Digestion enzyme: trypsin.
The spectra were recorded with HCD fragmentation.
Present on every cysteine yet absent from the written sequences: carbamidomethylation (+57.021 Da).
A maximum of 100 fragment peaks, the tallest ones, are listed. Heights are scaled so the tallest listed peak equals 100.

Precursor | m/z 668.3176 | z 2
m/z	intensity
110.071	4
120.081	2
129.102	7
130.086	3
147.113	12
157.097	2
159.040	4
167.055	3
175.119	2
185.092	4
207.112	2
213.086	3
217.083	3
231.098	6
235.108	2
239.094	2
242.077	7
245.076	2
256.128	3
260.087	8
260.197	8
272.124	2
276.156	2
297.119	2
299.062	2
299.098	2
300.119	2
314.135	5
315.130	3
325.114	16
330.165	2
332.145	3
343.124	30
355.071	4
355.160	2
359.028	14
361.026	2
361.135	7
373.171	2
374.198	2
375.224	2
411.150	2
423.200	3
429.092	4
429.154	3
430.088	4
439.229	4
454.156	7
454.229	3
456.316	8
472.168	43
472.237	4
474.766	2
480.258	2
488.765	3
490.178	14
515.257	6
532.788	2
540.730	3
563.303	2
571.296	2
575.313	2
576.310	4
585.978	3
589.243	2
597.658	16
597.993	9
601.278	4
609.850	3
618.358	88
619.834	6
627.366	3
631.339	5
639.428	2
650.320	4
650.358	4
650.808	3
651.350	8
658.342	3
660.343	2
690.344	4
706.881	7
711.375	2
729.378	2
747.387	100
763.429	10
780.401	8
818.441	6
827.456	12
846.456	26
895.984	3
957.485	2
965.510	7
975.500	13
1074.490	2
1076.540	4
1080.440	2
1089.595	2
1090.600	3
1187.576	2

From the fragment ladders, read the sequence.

A precursor at m/z 668.3176 with charge 2+ means a neutral mass of 1334.621 Da.

The y ladder begins at 19.018 (water plus a proton) and is read from the C-terminus:
y1 147.113: +128.095 = K
y2 276.156: +129.043 = E
y3 375.224: +99.068 = V
y5 563.303: +188.079 = tentatively G + M, or S + T, order unknown
y7 747.387: +184.084 = tentatively P + S, order unknown
y8 846.456: +99.069 = V
y9 975.500: +129.044 = E
y10 1076.540: +101.040 = T
MH+ exceeds the last y ion by 259.09, corresponding to tentatively C(+57.02) + V, or M + Q, order unknown

b series | from N-terminus | start H+ (1.007):
b1 159.040: +158.033 = D with the terminal +43.01
b2 260.087: +101.047 = T
b3 361.135: +101.048 = T
b4 490.178: +129.043 = E
b5 589.243: +99.065 = V

From these steps alone: [Carbamyl]-DTTEV<gap 184.084><gap 188.079>VEK.

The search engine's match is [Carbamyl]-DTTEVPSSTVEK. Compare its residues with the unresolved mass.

PS weighs 184.085, for the gap of 184.084.
ST weighs 188.080, for the gap of 188.079.
Its calculated mass is 1334.620 Da, and the precursor gives 1334.621.

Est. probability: 0.99
Fragment ions: {"129.10": "y1-H2O", "130.09": "y1-NH3", "147.11": "y1", "157.10": "internal PS-CO", "159.04": "b1", "185.09": "internal PS", "213.09": "internal TE-H2O", "231.10": "internal TE", "242.08": "b2-H2O", "260.09": "b2", "272.12": "internal PSS", "276.16": "y2", "314.14": "internal TTE-H2O", "330.17": "internal TEV", "332.15": "internal TTE", "343.12": "b3-H2O", "361.14": "b3", "373.17": "internal PSST", "374.20": "y7(2+)", "375.22": "y3", "472.17": "b4-H2O", "472.24": "internal PSSTV", "490.18": "b4", "563.30": "y5", "589.24": "b5", "601.28": "internal PSSTVE", "729.38": "y7-H2O", "747.39": "y7", "846.46": "y8", "957.49": "y9-H2O", "975.50": "y9", "1076.54": "y10"}